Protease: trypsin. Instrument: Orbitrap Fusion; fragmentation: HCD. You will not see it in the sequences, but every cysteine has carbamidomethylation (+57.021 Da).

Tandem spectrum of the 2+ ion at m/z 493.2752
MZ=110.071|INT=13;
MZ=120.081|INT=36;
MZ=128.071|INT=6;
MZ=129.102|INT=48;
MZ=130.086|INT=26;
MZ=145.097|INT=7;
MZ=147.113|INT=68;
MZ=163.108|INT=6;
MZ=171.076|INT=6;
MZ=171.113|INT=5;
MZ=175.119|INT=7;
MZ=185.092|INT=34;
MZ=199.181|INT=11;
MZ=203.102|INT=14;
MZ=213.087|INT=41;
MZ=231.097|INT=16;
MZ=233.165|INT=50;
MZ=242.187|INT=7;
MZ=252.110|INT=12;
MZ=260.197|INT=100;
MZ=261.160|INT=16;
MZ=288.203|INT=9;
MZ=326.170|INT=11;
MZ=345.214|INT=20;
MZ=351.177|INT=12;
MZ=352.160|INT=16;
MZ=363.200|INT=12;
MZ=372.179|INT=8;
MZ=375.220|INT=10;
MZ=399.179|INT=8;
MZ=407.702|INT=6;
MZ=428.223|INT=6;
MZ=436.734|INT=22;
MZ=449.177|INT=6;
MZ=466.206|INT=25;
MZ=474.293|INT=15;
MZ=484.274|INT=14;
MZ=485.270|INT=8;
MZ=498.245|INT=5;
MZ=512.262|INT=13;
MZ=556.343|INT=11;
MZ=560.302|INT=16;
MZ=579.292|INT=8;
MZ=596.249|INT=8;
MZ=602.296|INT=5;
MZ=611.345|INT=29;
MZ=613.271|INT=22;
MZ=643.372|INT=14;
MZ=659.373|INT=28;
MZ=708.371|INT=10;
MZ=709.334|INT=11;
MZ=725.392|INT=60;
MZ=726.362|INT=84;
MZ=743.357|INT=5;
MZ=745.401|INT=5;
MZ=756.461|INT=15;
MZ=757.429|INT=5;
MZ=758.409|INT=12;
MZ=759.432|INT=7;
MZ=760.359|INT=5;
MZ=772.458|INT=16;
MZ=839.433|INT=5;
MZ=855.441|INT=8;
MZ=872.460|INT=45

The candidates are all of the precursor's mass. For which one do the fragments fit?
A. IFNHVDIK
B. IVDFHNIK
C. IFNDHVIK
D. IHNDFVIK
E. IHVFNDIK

Choice A (IFNHVDIK). Number of matched b and y ions: 13 for A, 6 for B, 10 for C, 6 for D and 7 for E.

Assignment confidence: high
Peak identities: 110.071 imm H, 120.081 imm F, 129.102 y1-H2O, 130.086 y1-NH3, 147.113 y1, 233.165 a2, 242.187 y2-H2O, 252.110 int. NH, 260.197 y2, 261.160 b2, 351.177 int. NHV, 352.160 int. HVD, 363.200 y6(2+), 375.220 y3, 399.179 int. FNH, 428.223 y7-NH3(2+), 436.734 y7(2+), 466.206 int. NHVD, 474.293 y4, 484.274 precursor-H2O(2+), 498.245 int. FNHV, 512.262 b4, 611.345 y5, 708.371 y6-NH3, 709.334 b6-NH3, 725.392 y6, 726.362 b6, 839.433 b7, 855.441 y7-NH3, 872.460 y7